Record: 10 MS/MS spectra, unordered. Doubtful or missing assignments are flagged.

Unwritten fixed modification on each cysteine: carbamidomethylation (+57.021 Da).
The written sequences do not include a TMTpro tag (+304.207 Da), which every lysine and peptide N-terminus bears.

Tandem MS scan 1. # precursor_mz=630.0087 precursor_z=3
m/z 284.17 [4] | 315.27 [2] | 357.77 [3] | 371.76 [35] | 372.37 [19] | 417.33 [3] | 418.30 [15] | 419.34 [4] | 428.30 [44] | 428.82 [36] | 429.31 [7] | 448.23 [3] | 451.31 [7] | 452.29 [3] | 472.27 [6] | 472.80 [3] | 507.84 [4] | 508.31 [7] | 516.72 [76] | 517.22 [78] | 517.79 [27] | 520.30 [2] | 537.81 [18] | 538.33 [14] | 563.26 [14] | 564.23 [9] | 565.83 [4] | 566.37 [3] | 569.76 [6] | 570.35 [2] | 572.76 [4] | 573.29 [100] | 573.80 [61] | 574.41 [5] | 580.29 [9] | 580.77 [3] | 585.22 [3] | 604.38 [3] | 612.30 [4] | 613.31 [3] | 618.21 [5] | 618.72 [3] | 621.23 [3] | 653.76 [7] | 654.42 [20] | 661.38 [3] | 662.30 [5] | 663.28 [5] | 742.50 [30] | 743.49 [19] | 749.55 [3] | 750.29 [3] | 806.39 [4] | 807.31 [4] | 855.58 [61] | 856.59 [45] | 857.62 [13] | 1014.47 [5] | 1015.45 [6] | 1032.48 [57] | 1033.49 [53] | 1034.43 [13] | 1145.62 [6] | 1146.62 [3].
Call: IPNLLPEGSVDGDTR at M+1
Chance of being right: 0.99
Modified residues: only the fixed ones
Intensity explained: 46%
Labelled peaks:
573.29 → y11++
517.22 → y10++
855.58 → b5
1032.48 → y10
428.30 → b5++
371.76 → b4++
742.50 → b4
418.30 → b1
563.26 → y5
1015.45 → y10-NH3
1145.62 → y11
662.30 → y6
1014.47 → y10-H2O
419.34 → b1 isotope
806.39 → y8
604.38 → b9-H2O++
448.23 → y4
1146.62 → y11 isotope

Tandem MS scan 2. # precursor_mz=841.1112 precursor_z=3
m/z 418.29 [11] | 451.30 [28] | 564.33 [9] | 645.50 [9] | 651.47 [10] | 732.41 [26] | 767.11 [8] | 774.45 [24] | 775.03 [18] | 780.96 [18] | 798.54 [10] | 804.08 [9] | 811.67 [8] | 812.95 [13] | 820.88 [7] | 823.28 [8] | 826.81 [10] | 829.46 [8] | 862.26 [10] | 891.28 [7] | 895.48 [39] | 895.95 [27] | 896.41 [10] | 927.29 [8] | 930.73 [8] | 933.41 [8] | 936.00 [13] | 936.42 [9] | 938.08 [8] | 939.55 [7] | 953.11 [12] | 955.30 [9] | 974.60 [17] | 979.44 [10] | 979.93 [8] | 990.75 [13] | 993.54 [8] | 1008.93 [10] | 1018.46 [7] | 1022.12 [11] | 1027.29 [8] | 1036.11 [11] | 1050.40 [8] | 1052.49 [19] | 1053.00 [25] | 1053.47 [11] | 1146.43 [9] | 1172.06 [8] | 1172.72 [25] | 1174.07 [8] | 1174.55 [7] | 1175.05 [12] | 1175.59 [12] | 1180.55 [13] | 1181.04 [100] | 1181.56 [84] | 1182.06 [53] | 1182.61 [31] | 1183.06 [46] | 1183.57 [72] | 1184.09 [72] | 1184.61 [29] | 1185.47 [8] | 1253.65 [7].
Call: unknown

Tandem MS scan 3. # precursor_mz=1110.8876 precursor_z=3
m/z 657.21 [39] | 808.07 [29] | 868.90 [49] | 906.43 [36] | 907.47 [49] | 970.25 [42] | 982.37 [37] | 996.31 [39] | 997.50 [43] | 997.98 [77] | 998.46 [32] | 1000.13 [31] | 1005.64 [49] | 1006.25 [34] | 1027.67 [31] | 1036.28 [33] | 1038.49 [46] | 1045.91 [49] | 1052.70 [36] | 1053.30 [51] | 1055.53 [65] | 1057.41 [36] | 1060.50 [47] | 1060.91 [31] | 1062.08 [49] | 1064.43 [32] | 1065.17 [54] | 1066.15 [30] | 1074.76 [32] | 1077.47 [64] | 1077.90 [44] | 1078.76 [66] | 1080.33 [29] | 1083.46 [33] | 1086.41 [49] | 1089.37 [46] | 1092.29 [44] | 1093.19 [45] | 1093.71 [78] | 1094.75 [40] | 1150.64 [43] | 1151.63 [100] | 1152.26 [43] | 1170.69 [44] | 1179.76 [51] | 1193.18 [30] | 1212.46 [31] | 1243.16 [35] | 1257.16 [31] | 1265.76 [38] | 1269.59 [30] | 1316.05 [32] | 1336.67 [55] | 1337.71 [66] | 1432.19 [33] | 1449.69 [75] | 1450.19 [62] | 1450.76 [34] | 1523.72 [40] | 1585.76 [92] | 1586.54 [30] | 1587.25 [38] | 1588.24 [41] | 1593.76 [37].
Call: QPEKEEEEEAGESVEDIFSEVVGR at M+1
Chance of being right: 0.75
Labelled peaks:
997.98 → b12++
1449.69 → y23++
1055.53 → y19++
1336.67 → y12
1150.64 → y10
1593.76 → y15
906.43 → y8
1212.46 → b16++
1269.59 → b17++

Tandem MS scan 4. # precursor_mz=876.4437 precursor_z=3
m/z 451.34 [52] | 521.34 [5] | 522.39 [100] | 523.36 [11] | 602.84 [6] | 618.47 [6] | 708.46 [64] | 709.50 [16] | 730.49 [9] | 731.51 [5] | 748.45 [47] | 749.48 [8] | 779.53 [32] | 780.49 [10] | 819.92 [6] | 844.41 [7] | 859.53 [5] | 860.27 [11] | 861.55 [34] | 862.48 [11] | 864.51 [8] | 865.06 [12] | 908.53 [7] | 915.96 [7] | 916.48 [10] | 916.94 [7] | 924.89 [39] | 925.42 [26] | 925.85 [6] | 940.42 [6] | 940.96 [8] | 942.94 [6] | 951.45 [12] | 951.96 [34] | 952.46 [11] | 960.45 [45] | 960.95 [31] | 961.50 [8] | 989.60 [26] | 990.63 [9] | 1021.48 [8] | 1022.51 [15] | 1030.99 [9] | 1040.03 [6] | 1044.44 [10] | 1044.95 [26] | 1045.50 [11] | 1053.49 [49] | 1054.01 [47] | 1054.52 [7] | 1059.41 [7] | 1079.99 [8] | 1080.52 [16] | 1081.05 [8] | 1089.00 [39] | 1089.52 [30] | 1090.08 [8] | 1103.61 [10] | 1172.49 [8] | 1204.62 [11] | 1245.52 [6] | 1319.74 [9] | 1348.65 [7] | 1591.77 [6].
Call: DQTVIQNTDGNN[Deamidated]NEAWAK
Chance of being right: 0.55
Other contenders: DQTVIQNTDGN[Deamidated]NNEAWAK, 0.40
Labelled peaks under the best match:
522.39 → y2
708.46 → y3
451.34 → y1
1053.49 → b16++
748.45 → b4
960.45 → b15++
924.89 → b14++
1089.00 → b17++
861.55 → b5
779.53 → y4
989.60 → b6
709.50 → y3 isotope
1022.51 → y6
951.45 → b15-H2O++
862.48 → b5 isotope
1204.62 → b8
860.27 → b13++
523.36 → y2 isotope
780.49 → y4 isotope
1103.61 → b7
1044.44 → b16-H2O++
1319.74 → b9
730.49 → b4-H2O
990.63 → b6 isotope
1079.99 → b17-H2O++
749.48 → b4 isotope
908.53 → y5
844.41 → b5-NH3
915.96 → b14-H2O++
940.42 → y14++
819.92 → y12++
602.84 → b8++

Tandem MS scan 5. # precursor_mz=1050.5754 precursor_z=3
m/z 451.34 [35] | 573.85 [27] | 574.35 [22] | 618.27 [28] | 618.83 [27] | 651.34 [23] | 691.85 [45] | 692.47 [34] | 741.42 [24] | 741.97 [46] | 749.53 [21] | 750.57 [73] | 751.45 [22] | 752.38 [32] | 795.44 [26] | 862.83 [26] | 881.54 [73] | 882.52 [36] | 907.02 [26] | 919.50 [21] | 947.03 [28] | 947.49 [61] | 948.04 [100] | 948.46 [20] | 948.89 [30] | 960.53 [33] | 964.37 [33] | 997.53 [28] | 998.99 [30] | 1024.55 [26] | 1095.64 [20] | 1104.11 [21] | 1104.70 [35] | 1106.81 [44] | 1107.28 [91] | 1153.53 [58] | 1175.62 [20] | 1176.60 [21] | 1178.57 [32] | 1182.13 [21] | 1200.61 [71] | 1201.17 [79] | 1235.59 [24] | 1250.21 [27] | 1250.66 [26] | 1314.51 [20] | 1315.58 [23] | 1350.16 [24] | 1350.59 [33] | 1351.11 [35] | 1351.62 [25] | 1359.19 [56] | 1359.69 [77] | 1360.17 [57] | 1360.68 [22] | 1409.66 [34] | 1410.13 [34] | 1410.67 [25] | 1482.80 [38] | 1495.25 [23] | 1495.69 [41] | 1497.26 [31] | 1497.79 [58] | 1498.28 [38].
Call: AQFVPLPVSVSVEFAVAATDCIAK with a sodium ion in place of a proton (+21.982 Da) (unlocalised)
Chance of being right: 0.40
Labelled peaks:
750.57 → b4
1200.61 → y20++
1104.70 → y7
451.34 → y1
960.53 → b6
1350.59 → b23++
1178.57 → b20++
997.53 → y16++
1250.21 → y21++
795.44 → y4
651.34 → b3
751.45 → b4 isotope
1095.64 → y18++
1175.62 → y8

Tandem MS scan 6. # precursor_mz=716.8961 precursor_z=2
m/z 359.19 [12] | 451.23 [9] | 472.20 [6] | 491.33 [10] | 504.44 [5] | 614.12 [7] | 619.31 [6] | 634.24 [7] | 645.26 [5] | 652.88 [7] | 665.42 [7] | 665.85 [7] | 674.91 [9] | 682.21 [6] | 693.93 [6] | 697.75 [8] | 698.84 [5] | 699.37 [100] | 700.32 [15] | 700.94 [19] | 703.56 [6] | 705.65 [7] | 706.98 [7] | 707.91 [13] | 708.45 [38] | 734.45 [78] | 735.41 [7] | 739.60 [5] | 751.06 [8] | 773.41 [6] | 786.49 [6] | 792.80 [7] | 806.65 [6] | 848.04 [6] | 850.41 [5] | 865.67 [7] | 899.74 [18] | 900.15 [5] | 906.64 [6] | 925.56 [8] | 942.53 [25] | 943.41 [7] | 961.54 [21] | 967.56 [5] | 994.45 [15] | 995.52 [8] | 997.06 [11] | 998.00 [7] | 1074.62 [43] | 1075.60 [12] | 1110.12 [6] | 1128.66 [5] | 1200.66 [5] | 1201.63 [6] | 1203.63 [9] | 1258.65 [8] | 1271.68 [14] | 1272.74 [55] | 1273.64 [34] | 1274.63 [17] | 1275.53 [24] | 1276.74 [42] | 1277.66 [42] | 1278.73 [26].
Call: WQN[Deamidated]NLLPSR
Chance of being right: 0.98
Modified residues: deamidation on N3
Precursor mass error: -1.3 ppm
Intensity explained: 38%
Labelled peaks:
699.37 → y6
734.45 → b3
1074.62 → b6
942.53 → y8
961.54 → b5
700.32 → y6 isotope
707.91 → parent-H2O++
1075.60 → b6 isotope
359.19 → y3
491.33 → b1
925.56 → y8-NH3
1258.65 → b8
735.41 → b3 isotope
943.41 → y8 isotope
619.31 → b2

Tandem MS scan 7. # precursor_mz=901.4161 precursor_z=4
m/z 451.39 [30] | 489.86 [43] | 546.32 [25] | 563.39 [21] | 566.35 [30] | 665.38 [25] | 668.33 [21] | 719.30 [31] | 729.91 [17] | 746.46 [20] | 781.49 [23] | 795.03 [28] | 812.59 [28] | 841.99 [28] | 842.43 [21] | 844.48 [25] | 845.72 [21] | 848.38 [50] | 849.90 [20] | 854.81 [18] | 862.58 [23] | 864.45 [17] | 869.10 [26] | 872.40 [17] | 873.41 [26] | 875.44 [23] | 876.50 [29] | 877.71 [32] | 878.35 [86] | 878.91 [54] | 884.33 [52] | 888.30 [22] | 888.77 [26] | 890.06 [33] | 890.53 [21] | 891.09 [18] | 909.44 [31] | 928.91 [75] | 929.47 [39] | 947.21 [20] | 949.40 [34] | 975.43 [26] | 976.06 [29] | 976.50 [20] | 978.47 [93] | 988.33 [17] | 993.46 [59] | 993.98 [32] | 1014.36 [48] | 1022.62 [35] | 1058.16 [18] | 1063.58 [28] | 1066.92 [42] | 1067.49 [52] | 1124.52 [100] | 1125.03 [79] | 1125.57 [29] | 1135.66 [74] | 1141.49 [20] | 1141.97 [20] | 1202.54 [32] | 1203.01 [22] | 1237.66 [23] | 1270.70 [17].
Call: LPELDPRGSDEENLDSETS[Phospho]ASTESLLEER
Chance of being right: 0.40
Other contenders: LPELDPRGSDEENLDS[Phospho]ETSASTESLLEER, 0.20; LPELDPRGSDEENLDSET[Phospho]SASTESLLEER, 0.10; LPELDPRGSDEENLDSETSAS[Phospho]TESLLEER, 0.10
Labelled peaks under the best match:
993.46 → b15++
878.91 → y23+++ or b13++
1063.58 → y9
546.32 → y4
875.44 → y7
563.39 → b7++
746.46 → y6
872.40 → b5
1270.70 → b20++

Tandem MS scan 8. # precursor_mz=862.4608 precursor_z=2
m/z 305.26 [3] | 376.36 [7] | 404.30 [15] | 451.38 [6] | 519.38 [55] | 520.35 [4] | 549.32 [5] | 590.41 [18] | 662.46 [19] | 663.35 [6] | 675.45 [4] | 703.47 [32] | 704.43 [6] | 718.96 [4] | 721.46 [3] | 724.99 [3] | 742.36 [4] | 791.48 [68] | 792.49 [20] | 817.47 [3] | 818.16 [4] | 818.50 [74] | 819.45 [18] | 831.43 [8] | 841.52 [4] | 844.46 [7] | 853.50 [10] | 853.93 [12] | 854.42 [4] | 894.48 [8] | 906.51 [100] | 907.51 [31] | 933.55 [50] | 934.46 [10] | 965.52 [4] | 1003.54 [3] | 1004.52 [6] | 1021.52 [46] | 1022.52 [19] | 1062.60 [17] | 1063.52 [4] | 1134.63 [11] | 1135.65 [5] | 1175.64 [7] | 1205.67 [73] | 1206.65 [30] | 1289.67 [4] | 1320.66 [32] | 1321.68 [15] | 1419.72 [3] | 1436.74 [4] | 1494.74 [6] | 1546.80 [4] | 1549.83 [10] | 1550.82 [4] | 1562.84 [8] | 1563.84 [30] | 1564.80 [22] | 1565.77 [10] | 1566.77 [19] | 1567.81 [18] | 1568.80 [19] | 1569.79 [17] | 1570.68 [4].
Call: VDALN[Deamidated]DEINFLR
Chance of being right: 0.98
Modified residues: deamidation on N5
Precursor mass error: -2.5 ppm
Intensity explained: 78%
Labelled peaks:
906.51 → y7
818.50 → b5
1205.67 → y10
791.48 → y6
519.38 → b2
933.55 → b6
1021.52 → y8
1320.66 → y11
703.47 → b4
907.51 → y7 isotope
1206.65 → y10 isotope
792.49 → y6 isotope
1022.52 → y8 isotope
662.46 → y5
590.41 → b3
819.45 → b5 isotope
1062.60 → b7
404.30 → b1
1321.68 → y11 isotope
1134.63 → y9
853.50 → parent-H2O++
1549.83 → b11
934.46 → b6 isotope
1175.64 → b8
376.36 → a1
704.43 → b4 isotope
663.35 → y5 isotope
1004.52 → y8-NH3
1135.65 → y9 isotope
549.32 → y4
1289.67 → b9
1550.82 → b11 isotope
520.35 → b2 isotope
675.45 → a4
1063.52 → b7 isotope
1436.74 → b10
1003.54 → y8-H2O
1419.72 → b10-NH3

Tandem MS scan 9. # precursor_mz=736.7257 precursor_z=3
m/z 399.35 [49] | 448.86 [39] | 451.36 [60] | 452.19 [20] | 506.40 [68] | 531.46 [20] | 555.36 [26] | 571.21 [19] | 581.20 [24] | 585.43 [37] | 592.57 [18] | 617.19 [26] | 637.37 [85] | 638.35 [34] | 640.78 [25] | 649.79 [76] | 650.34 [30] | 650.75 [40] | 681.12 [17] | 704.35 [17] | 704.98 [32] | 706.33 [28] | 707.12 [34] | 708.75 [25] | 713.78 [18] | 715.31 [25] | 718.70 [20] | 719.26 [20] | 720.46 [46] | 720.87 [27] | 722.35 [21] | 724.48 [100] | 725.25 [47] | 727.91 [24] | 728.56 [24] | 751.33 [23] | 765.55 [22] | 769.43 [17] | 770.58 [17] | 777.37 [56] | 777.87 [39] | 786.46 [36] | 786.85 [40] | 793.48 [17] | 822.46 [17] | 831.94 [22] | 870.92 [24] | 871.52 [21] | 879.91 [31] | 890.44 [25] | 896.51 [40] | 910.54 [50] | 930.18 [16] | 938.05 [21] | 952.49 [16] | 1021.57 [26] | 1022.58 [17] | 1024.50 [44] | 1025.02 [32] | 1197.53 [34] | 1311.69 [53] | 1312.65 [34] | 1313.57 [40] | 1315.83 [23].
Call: LHNQVN[Deamidated]GTEWSWK
Chance of being right: 0.98
Modified residues: deamidation on N6
Precursor mass error: -3.1 ppm
Intensity explained: 45%
Labelled peaks:
724.48 → y3
637.37 → y2
649.79 → b9++
506.40 → b6++
451.36 → y1
910.54 → y4
399.35 → b4++
896.51 → b5
786.85 → b11++
448.86 → b5++
585.43 → b8++
638.35 → y2 isotope
1197.53 → y7
879.91 → b12++
706.33 → y9++ or y3-H2O
1021.57 → y5-H2O
555.36 → b2
870.92 → b12-NH3++ or b12-H2O++
452.19 → y1 isotope
571.21 → y6++
1022.58 → y5-H2O isotope
770.58 → y10++
769.43 → a4

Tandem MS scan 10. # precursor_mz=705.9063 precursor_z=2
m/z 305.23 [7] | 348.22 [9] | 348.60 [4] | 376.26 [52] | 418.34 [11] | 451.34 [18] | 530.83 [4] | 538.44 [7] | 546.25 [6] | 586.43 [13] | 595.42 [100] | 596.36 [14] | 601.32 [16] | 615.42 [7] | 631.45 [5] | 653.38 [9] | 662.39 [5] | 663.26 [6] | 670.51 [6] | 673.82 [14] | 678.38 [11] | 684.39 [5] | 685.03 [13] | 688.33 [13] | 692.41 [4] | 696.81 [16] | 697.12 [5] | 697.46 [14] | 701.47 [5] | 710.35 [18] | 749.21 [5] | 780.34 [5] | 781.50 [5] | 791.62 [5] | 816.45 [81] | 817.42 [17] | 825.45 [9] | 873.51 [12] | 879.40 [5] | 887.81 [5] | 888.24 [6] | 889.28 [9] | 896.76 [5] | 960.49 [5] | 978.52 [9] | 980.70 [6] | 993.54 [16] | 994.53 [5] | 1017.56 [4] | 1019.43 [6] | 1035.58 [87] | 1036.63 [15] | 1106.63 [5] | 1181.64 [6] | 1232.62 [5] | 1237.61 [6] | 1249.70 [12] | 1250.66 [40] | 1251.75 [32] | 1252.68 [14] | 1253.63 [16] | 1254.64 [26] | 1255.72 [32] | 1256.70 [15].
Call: APIDN[Deamidated]GSK
Chance of being right: 0.99
Modified residues: deamidation on N5
Precursor mass error: -2.2 ppm
Intensity explained: 52%
Labelled peaks:
595.42 → y3
1035.58 → y7
816.45 → b5
376.26 → b1
451.34 → y1
710.35 → y4
817.42 → b5 isotope
696.81 → parent-H2O++
1036.63 → y7 isotope
596.36 → y3 isotope
586.43 → b3
873.51 → b6
825.45 → y5
348.22 → a1
538.44 → y2
701.47 → b4
960.49 → b7
684.39 → b4-NH3
1017.56 → y7-H2O
692.41 → y4-H2O

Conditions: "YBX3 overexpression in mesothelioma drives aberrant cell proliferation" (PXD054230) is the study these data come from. The sample derives from Homo sapiens. Conditions of this sample: material: cultured cells; mixed conditions: mesothelioma patient-derived cell lines 7T, 8T, 13T and healthy primary control cells. The proteins were cleaved with trypsin. Precursors were fragmented using CID; instrument: Orbitrap Fusion Lumos. Fragment tolerance: 0.5 m/z.